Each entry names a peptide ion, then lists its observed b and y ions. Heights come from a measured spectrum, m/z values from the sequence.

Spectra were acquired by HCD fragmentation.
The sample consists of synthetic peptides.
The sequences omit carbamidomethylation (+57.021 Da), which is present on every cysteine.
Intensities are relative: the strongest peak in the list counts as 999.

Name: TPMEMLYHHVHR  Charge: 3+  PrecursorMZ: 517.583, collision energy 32
175.119/310 = y1
199.108/160 = b2
274.656/260 = y4(2+)
312.178/230 = y2
330.148/50 = b3
343.186/200 = y5(2+)
411.246/310 = y3
424.717/160 = y6(2+)
481.259/190 = y7(2+)
546.780/400 = y8(2+)
548.305/559 = y4
570.752/20 = b9(2+)
590.231/20 = b5
611.301/699 = y9(2+)
676.821/999 = y10(2+)
685.364/310 = y5
703.315/30 = b6
725.348/210 = y11(2+)
848.427/220 = y6
866.379/10 = b7
961.511/80 = y7
1003.438/20 = b8
1092.552/50 = y8
1221.595/20 = y9

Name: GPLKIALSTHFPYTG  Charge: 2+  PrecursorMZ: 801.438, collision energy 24
155.081/130 = b2
177.087/50 = y2
268.166/200 = b3
340.150/30 = y3
396.261/240 = b4
437.203/999 = y4
509.345/390 = b5
509.806/140 = b10(2+)
580.382/280 = b6
583.340/360 = b11(2+)
584.271/330 = y5
631.866/170 = b12(2+)
667.859/230 = y12(2+)
693.466/330 = b7
713.398/589 = b13(2+)
721.330/130 = y6
763.922/579 = b14(2+)
780.498/140 = b8
822.378/110 = y7
881.545/60 = b9
909.410/300 = y8
1018.604/240 = b10
1022.494/270 = y9
1093.531/549 = y10
1165.673/919 = b11
1206.615/410 = y11
1334.710/60 = y12
1447.794/20 = y13

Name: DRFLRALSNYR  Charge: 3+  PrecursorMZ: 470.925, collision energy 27
175.119/583 = y1
272.135/167 = b2
338.182/250 = y2
344.698/666 = b5(2+)
380.217/167 = b6(2+)
419.204/83 = b3
436.759/167 = b7(2+)
440.243/250 = y7(2+)
452.225/250 = y3
480.275/167 = b8(2+)
496.785/250 = y8(2+)
532.288/167 = b4
537.296/750 = b9(2+)
539.257/916 = y4
570.320/999 = y9(2+)
618.828/583 = b10(2+)
652.341/250 = y5
723.378/333 = y6

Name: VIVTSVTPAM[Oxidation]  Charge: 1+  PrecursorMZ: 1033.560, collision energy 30
166.053/140 = y1
213.160/110 = b2
237.090/100 = y2
312.228/90 = b3
334.143/999 = y3
413.276/90 = b4
435.191/529 = y4
500.308/70 = b5
599.376/60 = b6
700.424/90 = b7

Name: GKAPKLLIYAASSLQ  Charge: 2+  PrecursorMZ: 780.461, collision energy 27
147.076/999 = y1
186.124/210 = b2
257.161/140 = b3
260.160/639 = y2
347.193/140 = y3
354.214/10 = b4
434.225/210 = y4
482.309/50 = b5
492.816/30 = b9(2+)
505.262/140 = y5
528.334/180 = b10(2+)
563.853/400 = b11(2+)
576.299/120 = y6
595.393/90 = b6
607.369/180 = b12(2+)
650.885/230 = b13(2+)
652.385/60 = y12(2+)
687.903/40 = y13(2+)
707.427/260 = b14(2+)
708.477/190 = b7
739.362/180 = y7
821.561/360 = b8
852.446/40 = y8
984.624/200 = b9
1055.661/210 = b10
1126.698/280 = b11
1213.730/190 = b12
1300.762/210 = b13
1303.762/100 = y12
1374.799/40 = y13
1413.846/220 = b14

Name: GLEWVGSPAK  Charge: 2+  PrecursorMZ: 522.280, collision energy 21
147.113/40 = y1
171.113/519 = b2
279.666/10 = y6(2+)
300.155/320 = b3
315.203/190 = y3
372.706/30 = y7(2+)
402.235/170 = y4
437.227/280 = y8(2+)
459.256/999 = y5
486.235/200 = b4
493.769/20 = y9(2+)
558.325/589 = y6
585.303/300 = b5
642.325/70 = b6
729.357/60 = b7
744.404/769 = y7
873.446/470 = y8
897.446/20 = b9